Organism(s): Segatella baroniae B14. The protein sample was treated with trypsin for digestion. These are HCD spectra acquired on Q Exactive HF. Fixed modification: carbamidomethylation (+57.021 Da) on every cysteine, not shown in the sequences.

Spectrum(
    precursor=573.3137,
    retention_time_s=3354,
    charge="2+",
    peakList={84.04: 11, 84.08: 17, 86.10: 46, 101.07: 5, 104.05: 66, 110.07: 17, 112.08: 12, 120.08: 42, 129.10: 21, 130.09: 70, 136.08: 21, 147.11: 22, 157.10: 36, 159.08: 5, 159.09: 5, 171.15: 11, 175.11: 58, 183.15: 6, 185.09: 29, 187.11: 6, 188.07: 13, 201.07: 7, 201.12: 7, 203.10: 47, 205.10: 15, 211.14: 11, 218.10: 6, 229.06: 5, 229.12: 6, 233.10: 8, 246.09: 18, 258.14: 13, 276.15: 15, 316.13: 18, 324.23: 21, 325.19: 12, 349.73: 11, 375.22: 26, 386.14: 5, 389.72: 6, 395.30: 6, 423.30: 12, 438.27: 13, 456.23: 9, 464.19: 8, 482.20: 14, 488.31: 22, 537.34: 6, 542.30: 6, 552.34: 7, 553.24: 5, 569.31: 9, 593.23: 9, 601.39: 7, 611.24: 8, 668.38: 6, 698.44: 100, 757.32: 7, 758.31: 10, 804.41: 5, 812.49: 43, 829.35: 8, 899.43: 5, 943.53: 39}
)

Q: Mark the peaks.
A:
* 84.04 = Imm-E-H2O
* 84.08 = Imm-K-NH3
* 86.10 = Imm-L/I
* 104.05 = Imm-M
* 129.10 = y1-H2O
* 130.09 = y1-NH3
* 147.11 = y1
* 175.11 = a2
* 183.15 = int. PL-CO
* 185.09 = b2-H2O
* 201.12 = int. VE-CO
* 203.10 = b2
* 205.10 = int. TM-CO
* 211.14 = int. PL
* 218.10 = int. MN-CO
* 229.12 = int. VE
* 233.10 = int. TM
* 246.09 = int. MN
* 258.14 = y2-H2O
* 276.15 = y2
* 316.13 = b3-H2O
* 324.23 = int. PLL
* 325.19 = int. NPL
* 349.73 = y6++
* 375.22 = y3
* 423.30 = int. PLLV
* 438.27 = int. NPLL
* 456.23 = int. MNPL
* 488.31 = y4
* 552.34 = int. PLLVE
* 601.39 = y5
* 698.44 = y6
* 812.49 = y7
* 943.53 = y8

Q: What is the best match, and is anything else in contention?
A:
1. TTMNPLLVEK, almost certain

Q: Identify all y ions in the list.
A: y1, y2, y3, y4, y5, y6, y7 and y8.

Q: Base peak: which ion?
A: m/z 698.44 is y6: the last 6 residues (PLLVEK), charge 1+.

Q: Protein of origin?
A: L-ribulose-5-phosphate 4-epimerase (PBR_2550, D8DYQ5), residues 206 to 215.